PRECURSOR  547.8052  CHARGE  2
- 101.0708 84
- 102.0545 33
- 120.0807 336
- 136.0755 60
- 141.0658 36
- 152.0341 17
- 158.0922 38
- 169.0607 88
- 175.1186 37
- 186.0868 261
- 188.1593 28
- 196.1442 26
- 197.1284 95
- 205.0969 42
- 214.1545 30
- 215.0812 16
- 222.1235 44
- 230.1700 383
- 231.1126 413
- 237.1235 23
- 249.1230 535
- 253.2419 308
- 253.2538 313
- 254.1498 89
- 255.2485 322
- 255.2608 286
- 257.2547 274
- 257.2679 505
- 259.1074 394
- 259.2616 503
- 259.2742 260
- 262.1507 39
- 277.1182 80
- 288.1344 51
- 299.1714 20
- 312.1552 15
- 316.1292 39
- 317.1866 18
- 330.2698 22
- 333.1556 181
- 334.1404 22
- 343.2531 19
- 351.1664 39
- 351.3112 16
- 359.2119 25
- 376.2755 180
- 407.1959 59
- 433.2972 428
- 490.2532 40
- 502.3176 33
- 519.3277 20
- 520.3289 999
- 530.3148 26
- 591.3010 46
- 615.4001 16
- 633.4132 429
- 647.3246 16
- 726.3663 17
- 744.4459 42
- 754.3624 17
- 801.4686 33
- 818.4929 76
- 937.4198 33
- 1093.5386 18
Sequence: EFGQLSGK(tmt)
Conf.: 99%
Elemental formula: C46[13C]4H80N11[15N]O15
Error: -1.1 ppm
Intensity explained: 52%
Bonds covered: 6 of 7
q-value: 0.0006
Protein match: Dolichyl-diphosphooligosaccharide--protein glycosyltransferase subunit 2 (MGAL_10B046486, A0A8B6DX16)
Order not fixed by the main ion series: E1-F2
Fragment assignments: 520.3289 y(3); 249.1230 a(2); 633.4132 y(4); 433.2972 y(2); 259.1074 b(2)-H2O; 230.1700 whole tag; 120.0807 imm. F; 186.0868 internal GQ; 333.1556 internal FGQ; 376.2755 y(1); 101.0708 imm. Q; 277.1182 b(2); 818.4929 y(6); 205.0969 internal FG; 744.4459 y(5)-NH3; 316.1292 b(3)-H2O; 158.0922 internal GQ-CO; 502.3176 y(3)-H2O; 801.4686 y(6)-NH3; 102.0545 a(1); 334.1404 b(3); 299.1714 internal GQL; 615.4001 y(4)-H2O

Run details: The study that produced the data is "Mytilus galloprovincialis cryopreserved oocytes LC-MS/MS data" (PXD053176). The sample analysed here came from Mytilus galloprovincialis. Sample details: material: oocytes; multiplexed conditions: seawater control, DMSO 1.5 M, ethylene glycol 1.5 M, each cryoprotectant with flash freezing or monitored slow freezing; fraction: 3. Digest: trypsin. The measurements were made on LTQ Orbitrap Elite.